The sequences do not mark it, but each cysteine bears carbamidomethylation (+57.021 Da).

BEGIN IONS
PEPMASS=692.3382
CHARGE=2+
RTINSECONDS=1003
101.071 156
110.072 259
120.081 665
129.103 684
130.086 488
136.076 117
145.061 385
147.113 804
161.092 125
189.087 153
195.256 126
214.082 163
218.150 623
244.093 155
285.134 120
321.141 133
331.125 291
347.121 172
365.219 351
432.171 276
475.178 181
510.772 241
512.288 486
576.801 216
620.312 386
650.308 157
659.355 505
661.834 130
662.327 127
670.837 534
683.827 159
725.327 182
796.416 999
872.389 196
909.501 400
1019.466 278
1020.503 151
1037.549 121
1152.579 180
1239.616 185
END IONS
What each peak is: 147.113 -> y1 +K, 218.150 -> y2 +A, 365.219 -> y3 +F, 512.288 -> y4 +F, 659.355 -> y5 +F, 796.416 -> y6 +H, 909.501 -> y7 +I, 1037.549 -> y8 +Q, 1152.579 -> y9 +D, 576.801 -> y9 2+, 1239.616 -> y10 +S, 620.312 -> y10 2+, 145.061 -> b1 +[Carbamyl]-T, 347.121 -> b3 +SD, 475.178 -> b4 +Q, 725.327 -> b6 +IH, 872.389 -> b7 +F, 1019.466 -> b8 +F, 129.103 -> y1-H2O, 130.086 -> y1-NH3, 510.772 -> y8-NH3 2+, 214.082 -> b2-H2O, 683.827 -> prec-NH3 2+, 244.093 -> DQ internal, 285.134 -> HF internal, 331.125 -> SDQ internal, 101.071 -> imm. Q, 110.072 -> imm. H, 120.081 -> imm. F
Proposed peptide: [Carbamyl]-TSDQIHFFFAK (prob. 0.99)
PTMs: carbamylation on the N-terminus | Theoretical neutral mass: 1382.6619 Da | Mass error: -0.0 ppm | Bond coverage: 10 of 10 | From protein: Antithrombin-III (SERPINC1, P01008) | Residues: 147-157 | Measured neutral mass: 1382.662 Da

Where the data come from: The sample was taken from Homo sapiens. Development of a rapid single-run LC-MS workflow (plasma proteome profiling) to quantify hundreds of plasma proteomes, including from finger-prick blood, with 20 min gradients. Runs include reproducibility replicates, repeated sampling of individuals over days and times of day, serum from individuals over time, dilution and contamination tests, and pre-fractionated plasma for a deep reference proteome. The digest was prepared with trypsin. Fragment ions were generated by HCD.